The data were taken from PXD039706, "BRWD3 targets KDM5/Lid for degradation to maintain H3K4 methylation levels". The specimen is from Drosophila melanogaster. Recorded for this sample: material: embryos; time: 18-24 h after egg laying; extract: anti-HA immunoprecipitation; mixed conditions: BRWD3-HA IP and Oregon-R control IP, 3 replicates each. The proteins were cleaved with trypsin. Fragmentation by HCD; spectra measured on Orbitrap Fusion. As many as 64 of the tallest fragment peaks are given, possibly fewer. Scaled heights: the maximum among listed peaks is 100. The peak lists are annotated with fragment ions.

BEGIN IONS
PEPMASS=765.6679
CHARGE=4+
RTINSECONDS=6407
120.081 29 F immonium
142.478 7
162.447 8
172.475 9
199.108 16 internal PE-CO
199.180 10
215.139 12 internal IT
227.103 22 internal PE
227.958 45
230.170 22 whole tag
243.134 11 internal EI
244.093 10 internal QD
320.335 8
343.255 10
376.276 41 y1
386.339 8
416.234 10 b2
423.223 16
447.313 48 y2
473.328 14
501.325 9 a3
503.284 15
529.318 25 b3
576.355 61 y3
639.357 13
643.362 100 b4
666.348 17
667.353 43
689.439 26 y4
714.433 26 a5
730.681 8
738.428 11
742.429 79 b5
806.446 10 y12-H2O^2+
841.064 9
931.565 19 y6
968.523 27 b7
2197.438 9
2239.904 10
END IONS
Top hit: [TMT6plex]-EGLNVPEITFTDNQDIIELIEAK[TMT6plex]
Match confidence: fairly confident
Calculated mass: 3058.6480 Da | Bond coverage: 10 of 22